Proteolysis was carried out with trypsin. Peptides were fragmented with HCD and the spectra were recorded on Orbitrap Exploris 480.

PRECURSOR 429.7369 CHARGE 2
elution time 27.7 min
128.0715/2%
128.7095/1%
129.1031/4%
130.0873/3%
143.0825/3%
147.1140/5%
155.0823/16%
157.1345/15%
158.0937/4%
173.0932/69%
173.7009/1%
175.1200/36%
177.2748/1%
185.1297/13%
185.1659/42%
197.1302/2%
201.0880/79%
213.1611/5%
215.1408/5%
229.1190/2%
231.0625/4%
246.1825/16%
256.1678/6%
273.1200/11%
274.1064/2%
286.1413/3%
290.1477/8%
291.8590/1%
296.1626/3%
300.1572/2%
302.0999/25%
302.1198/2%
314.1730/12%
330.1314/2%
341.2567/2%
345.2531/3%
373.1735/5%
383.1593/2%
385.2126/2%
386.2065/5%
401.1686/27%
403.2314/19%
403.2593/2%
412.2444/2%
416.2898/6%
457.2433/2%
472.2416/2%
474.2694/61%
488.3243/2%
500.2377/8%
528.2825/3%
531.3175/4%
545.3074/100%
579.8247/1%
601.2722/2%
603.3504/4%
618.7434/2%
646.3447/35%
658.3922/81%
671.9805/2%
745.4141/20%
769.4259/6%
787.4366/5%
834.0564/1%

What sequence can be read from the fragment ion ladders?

From precursor m/z 429.7369 and charge 2+, the neutral mass comes to 857.459 Da.

Here is the y series, read from the C-terminus and starting from water plus a proton (19.018):
y1 175.1200: +156.1022 = R
y2 290.1477: +115.0277 = D
y3 403.2314: +113.0837 = L/I
y4 474.2694: +71.0380 = A
y5 545.3074: +71.0380 = A
y6 658.3922: +113.0848 = L/I
y7 787.4366: +129.0444 = E
Going from the last y ion to the whole peptide (MH+): 71.03 = A

b-ion series, N-terminus onward, starting at 1.007 (a proton):
b2 201.0880: +200.0807 = a gap that may be A + E (this step gives no order)
b3 314.1730: +113.0850 = L/I
b4 385.2126: +71.0396 = A

The peptide in the match is AELAAIDR, at 857.461 Da by calculation. The steps do not tell L from I, so the letters chosen there are not shown by the ladders.

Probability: 99%
What each peak is:
143.0825 → int(AA)
157.1345 → int(LA-CO)
158.0937 → y(1)-NH3
173.0932 → a(2)
175.1200 → y(1)
185.1297 → int(LA)
201.0880 → b(2)
229.1190 → int(ID)
256.1678 → int(LAA)
273.1200 → y(2)-NH3
290.1477 → y(2)
296.1626 → b(3)-H2O
300.1572 → int(AID)
314.1730 → b(3)
385.2126 → b(4)
386.2065 → y(3)-NH3
403.2314 → y(3)
457.2433 → y(4)-NH3
474.2694 → y(4)
528.2825 → y(5)-NH3
545.3074 → y(5)
658.3922 → y(6)
769.4259 → y(7)-H2O
787.4366 → y(7)